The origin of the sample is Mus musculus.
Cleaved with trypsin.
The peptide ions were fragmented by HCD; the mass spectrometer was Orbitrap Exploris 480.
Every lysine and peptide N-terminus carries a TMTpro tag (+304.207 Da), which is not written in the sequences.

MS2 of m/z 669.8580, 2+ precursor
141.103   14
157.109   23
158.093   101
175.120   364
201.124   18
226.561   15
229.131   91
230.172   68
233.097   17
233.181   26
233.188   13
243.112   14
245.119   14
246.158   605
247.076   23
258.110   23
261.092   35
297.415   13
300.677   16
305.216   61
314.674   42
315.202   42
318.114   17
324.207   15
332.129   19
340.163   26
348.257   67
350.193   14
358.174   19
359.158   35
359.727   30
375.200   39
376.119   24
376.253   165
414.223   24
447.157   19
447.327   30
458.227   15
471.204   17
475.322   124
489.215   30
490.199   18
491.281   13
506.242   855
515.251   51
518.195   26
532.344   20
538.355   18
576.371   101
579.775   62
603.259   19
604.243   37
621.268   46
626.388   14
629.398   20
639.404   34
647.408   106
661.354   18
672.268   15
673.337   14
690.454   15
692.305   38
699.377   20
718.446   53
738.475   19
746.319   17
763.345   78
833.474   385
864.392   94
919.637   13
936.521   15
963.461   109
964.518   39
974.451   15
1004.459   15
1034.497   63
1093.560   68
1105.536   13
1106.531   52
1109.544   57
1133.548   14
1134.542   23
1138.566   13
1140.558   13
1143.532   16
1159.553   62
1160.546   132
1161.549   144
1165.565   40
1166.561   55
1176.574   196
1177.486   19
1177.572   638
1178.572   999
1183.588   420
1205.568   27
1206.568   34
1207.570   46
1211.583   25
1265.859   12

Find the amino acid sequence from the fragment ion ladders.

Converting the precursor at m/z 669.8580 (2+) to neutral mass gives 1337.701 Da.

y fragments, read from the C-terminus, starting with one water and one proton (19.018):
y1 175.120: +156.102 = R
y2 246.158: +71.038 = A
y3 375.200: +129.042 = E
y4 506.242: +131.042 = M
y5 621.268: +115.026 = D
y6 692.305: +71.037 = A
y7 763.345: +71.040 = A
y8 864.392: +101.047 = T
y9 963.461: +99.069 = V
MH+ - last y ion: 375.25 = A with the terminal +304.21

b ladder (N-terminus first), start = proton (1.007):
b1 376.253: +375.246 = A with the terminal +304.21
b2 475.322: +99.069 = V
b3 576.371: +101.049 = T
b4 647.408: +71.037 = A
b5 718.446: +71.038 = A
b6 833.474: +115.028 = D
b7 964.518: +131.044 = M
b8 1093.560: +129.042 = E
From the end of the b ladder to the whole peptide (MH+, less water): 227.14 = a gap that fits A + R, or L/I + N, or Q + V (order open)

Record: peptide AVTAADMEAR, matched; mass 1337.693 Da, calculated.

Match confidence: confident
Assigned peaks: {"y4+": 506.242, "y2+": 246.158, "b6+": 833.474, "y1+": 175.120, "b1+": 376.253, "b2+": 475.322, "y9+": 963.461, "b4+": 647.408, "y1-NH3+": 158.093, "b3+": 576.371, "y8+": 864.392, "y2-NH3+": 229.131, "y7+": 763.345, "b8+": 1093.560, "a1+": 348.257, "cleaved tag": 305.216, "b5+": 718.446, "y5+": 621.268, "b7+": 964.518, "y3+": 375.200, "y6+": 692.305, "y5-NH3+": 604.243, "internal TAAD": 359.158, "internal ME": 261.092, "y4-NH3+": 489.215, "a2+": 447.327, "internal DME": 376.119, "y1-H2O+": 157.109, "internal DM": 247.076, "internal AAD": 258.110, "b4-H2O+": 629.398, "y3-NH3+": 358.174, "internal MEA": 332.129, "y5-H2O+": 603.259, "internal ADME": 447.157, "internal VT": 201.124, "internal ME-CO": 233.097, "internal ADM": 318.114, "y7-NH3+": 746.319, "a7+": 936.521, "a5+": 690.454}